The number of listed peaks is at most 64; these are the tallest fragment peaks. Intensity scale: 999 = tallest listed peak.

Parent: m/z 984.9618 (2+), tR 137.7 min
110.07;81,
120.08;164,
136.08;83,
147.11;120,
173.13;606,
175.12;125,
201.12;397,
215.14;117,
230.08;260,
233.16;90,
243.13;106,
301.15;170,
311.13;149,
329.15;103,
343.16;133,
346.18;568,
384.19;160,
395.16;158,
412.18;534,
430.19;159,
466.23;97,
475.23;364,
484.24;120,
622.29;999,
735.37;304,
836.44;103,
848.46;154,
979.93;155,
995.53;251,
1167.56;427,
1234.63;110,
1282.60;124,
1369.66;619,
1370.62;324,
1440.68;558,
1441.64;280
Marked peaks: 175.12 y1; 346.18 y3; 475.23 y4; 622.29 y5; 735.37 y6; 848.46 y7; 995.53 y8; 1167.56 y10; 1282.60 y11; 1369.66 y12; 1440.68 y13; 201.12 b2; 430.19 b5; 412.18 b5-H2O; 173.13 a2; 230.08 int. GGD; 329.15 int. GGDV; 343.16 int. LGGD; 120.08 immonium F
First choice: SLGGDVASDGDFLIFEGNR
ID confidence: 90%
Other contenders: nothing close
Calculated monoisotopic mass: 1967.9225 Da; Intensity explained: 74%; Bonds covered: 13 of 18; Species: Homo sapiens

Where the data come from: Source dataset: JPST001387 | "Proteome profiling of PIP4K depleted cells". Derived from Homo sapiens. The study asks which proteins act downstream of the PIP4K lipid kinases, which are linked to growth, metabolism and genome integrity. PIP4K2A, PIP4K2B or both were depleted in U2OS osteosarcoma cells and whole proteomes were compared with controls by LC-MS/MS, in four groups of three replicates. Recorded for this sample: strain: U2OS; material: cells. Digested with trypsin. The mass spectrometer was Q Exactive.